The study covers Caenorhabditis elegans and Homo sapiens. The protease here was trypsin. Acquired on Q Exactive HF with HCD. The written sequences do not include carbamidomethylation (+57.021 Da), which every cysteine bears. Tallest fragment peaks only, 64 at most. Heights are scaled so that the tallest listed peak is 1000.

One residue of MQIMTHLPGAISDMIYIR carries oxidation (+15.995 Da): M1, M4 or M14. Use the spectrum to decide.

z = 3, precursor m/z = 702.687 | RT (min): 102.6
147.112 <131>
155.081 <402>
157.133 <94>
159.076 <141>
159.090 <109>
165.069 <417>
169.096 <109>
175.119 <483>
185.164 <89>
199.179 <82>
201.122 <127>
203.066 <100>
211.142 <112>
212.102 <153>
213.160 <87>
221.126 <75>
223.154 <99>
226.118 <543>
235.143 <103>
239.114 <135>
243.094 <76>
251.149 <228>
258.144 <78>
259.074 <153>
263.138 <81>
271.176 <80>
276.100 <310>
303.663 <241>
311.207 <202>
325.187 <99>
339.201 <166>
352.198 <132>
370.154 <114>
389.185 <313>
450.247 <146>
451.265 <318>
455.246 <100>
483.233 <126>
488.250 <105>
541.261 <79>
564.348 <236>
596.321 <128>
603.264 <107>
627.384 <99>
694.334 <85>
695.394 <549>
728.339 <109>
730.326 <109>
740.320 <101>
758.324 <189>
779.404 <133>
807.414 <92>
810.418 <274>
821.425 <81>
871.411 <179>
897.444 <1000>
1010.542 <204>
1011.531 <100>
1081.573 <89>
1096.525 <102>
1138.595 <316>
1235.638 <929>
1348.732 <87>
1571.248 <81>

M1 carries the modification: M[Oxidation]QIMTHLPGAISDMIYIR. Take b2 at 276.100 and b3 at 389.185: this evidence fits M1 and not M4. ion(s): y5 at 695.394, y7 at 897.444 and y11 at 1235.638 | fits: M1 | does not fit: M14.

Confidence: confident
Marked peaks: 175.119: y1 +R | 451.265: y3 +YI | 564.348: y4 +I | 695.394: y5 +M | 810.418: y6 +D | 897.444: y7 +S | 1010.542: y8 +I | 1081.573: y9 +A | 1138.595: y10 +G | 1235.638: y11 +P | 1348.732: y12 +L | 276.100: b2 +M[Oxidation]Q | 389.185: b3 +I | 758.324: b6 +MTH | 871.411: b7 +L | 1096.525: b10 +PGA | 271.176: y2-NH3 | 212.102: b2-CH4SO | 259.074: b2-NH3 | 325.187: b3-CH4SO | 603.264: b5-H2O | 694.334: b6-CH4SO | 740.320: b6-H2O | 807.414: b7-CH4SO | 155.081: internal-PG | 201.122: internal-IS | 203.066: internal-SD | 211.142: internal-LP | 223.154: internal-HL-CO | 226.118: internal-PGA | 239.114: internal-TH | 251.149: internal-HL | 339.201: internal-LPGA | 352.198: internal-THL | 370.154: internal-MTH | 541.261: internal-PGAISD